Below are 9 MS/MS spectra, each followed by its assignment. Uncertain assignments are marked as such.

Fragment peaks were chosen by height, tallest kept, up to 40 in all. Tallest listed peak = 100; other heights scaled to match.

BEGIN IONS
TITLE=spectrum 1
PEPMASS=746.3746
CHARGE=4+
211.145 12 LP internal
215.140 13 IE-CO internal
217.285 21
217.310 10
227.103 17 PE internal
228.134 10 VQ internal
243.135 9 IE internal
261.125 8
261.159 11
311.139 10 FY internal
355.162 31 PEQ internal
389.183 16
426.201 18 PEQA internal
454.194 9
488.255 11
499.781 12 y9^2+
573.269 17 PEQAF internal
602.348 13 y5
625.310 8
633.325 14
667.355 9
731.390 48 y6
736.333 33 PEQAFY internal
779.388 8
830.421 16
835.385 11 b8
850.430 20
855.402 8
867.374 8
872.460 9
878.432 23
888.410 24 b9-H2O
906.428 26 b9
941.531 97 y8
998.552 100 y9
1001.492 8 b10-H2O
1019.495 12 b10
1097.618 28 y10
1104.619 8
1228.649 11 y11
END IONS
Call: SILGGEYDALPEQAFYMVGPIEEVVQK, high
Formula: C136H208N30O43S
Source protein: ATP synthase subunit beta (atp5f1b, A8WGC6)
Residues: 482-508
Observed mass: 2981.469 Da

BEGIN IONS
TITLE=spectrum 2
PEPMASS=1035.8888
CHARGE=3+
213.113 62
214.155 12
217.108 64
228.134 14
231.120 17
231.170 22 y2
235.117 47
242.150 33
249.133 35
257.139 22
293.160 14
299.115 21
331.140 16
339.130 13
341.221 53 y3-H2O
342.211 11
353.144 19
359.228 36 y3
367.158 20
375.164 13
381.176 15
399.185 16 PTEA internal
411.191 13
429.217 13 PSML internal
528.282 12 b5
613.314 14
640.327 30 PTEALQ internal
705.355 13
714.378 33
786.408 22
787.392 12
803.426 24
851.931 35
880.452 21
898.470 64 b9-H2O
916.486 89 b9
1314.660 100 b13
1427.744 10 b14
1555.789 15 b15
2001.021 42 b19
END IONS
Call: VPSMLSTSLPTEALQFLQGYLQAATVQLV, high
Formula: C141H229N33O43S
Source protein: Exportin-2 (cse1l, Q7SZC2)
Residues: 943-971
Observed mass: 3104.645 Da

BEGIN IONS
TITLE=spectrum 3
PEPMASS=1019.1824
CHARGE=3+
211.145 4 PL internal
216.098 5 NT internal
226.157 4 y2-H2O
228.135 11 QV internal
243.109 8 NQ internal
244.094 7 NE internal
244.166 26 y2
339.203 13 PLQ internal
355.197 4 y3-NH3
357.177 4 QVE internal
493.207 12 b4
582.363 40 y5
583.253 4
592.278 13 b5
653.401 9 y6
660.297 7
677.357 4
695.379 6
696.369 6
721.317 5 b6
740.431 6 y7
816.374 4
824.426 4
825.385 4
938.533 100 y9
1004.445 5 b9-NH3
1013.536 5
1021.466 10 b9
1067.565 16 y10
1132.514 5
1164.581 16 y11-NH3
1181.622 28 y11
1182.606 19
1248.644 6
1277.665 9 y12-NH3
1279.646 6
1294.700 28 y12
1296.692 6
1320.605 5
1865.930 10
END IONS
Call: SYNQVESNVNNALNTLLNEPTSAPLQPK, high
Formula: C131H211N37O47
Source protein: Uncharacterized protein wu:fc34e06 (wu:fc34e06, A0AC58JRZ0)
Observed mass: 3054.525 Da

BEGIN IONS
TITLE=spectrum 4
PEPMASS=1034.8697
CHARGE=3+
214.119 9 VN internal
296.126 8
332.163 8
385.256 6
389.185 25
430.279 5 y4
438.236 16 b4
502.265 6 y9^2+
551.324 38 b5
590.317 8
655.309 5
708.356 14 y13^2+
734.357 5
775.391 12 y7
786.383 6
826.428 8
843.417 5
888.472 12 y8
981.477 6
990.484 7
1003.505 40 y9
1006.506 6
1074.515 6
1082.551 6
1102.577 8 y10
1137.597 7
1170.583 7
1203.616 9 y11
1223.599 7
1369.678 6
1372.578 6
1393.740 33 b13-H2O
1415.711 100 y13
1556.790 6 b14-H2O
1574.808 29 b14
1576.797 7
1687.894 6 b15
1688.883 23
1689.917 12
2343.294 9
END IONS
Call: (pyro)-QLVNLPLLHDPTSYIPDTVDLTEDALAR, high
Formula: C139H220N34O46
Source protein: 4'-phosphopantetheine phosphatase (pank4, A0A8M1P4R1)
Residues: 420-447
Observed mass: 3101.587 Da

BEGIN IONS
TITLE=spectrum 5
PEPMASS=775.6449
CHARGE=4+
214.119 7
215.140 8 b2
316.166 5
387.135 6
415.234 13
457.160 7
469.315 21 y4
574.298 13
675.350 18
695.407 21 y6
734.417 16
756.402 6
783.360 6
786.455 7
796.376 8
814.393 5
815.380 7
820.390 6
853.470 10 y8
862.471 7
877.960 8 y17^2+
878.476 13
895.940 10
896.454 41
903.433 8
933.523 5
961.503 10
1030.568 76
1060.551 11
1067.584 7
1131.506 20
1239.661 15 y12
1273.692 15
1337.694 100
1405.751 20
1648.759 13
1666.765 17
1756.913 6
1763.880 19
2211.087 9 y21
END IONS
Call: TIPPGPPQTPDEDPFSALGDTLSAPEPPKK, low
Observed mass: 3098.550 Da

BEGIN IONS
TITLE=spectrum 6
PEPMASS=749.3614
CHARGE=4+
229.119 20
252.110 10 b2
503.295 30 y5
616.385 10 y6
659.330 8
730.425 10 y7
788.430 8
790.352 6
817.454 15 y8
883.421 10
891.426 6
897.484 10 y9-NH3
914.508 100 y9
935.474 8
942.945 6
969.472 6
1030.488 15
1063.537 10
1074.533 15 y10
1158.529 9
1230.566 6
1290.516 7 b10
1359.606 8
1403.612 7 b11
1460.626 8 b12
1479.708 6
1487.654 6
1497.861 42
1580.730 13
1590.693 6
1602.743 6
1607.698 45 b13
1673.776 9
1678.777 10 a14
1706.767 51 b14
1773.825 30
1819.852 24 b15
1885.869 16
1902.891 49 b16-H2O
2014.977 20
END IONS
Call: HNHGFMWNEHLGFVLTC(cam)PSNLGTGLR, very high
Formula: C133H196N40O36S2
Source protein: creatine kinase (ckma, A2BHA3)
Residues: 267-292
Observed mass: 2993.416 Da

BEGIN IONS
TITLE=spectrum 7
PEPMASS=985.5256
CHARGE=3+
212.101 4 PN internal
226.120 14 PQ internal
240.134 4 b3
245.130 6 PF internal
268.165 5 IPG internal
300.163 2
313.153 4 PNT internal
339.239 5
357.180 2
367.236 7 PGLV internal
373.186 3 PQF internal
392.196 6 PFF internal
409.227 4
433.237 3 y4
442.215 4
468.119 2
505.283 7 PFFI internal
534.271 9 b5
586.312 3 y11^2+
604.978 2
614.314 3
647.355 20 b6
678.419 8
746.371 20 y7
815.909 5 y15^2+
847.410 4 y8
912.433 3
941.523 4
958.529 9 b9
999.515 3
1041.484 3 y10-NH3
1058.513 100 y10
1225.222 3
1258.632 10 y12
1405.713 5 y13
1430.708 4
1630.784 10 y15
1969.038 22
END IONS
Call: AAPFFIPTIPGLVPQFSLPNTPSEAQSK, high
Formula: C139H212N32O39
Source protein: WD repeat domain 36 (wdr36, A3KPR1)
Residues: 732-759
Observed mass: 2953.555 Da

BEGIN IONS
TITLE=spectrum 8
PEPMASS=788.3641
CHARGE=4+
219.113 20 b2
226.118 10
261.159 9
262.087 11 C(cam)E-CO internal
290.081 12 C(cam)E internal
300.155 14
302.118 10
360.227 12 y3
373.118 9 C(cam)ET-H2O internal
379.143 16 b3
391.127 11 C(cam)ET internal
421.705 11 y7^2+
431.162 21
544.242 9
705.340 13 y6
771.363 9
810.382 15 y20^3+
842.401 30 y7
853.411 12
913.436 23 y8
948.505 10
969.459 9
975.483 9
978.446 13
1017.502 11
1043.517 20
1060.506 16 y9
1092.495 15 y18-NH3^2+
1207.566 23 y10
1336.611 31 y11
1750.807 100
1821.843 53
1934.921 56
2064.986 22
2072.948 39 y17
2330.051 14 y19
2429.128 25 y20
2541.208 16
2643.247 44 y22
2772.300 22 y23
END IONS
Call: FAC(cam)ETIVEQHEDELIEFFAHETDNVK, very high
Formula: C139H204N34O48S
Source protein: Canopy 2 (cnpy2, Q0V965)
Residues: 137-162
Observed mass: 3149.427 Da

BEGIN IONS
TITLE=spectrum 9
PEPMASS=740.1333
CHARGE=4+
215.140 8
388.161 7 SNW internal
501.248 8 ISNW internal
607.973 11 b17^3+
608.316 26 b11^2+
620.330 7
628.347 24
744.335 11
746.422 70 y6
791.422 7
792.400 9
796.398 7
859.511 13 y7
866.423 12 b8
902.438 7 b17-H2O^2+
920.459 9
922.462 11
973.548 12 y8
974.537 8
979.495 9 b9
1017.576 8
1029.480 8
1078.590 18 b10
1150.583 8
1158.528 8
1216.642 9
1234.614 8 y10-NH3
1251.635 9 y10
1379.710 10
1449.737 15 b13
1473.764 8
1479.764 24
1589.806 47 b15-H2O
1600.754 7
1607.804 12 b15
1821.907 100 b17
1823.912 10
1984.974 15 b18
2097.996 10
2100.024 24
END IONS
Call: GRPEAHFALVHYAGTVDYNISNWLVK, high
Formula: C137H201N37O37
Observed mass: 2956.504 Da

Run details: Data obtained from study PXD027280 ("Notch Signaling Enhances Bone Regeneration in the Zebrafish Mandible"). Origin (species): Danio rerio. The study asks how Notch signaling affects bone regeneration after mandibular injury in zebrafish, using pharmacological Notch inhibition and conditional transgenic Notch stimulation. Proteomics of the regenerating mandible tissue was used to examine how Notch shapes the metabolic landscape of the callus. The proteins had been digested by trypsin. Which instrument? Q Exactive HF. The software merged each recognised isotope cluster into one peak at charge 1.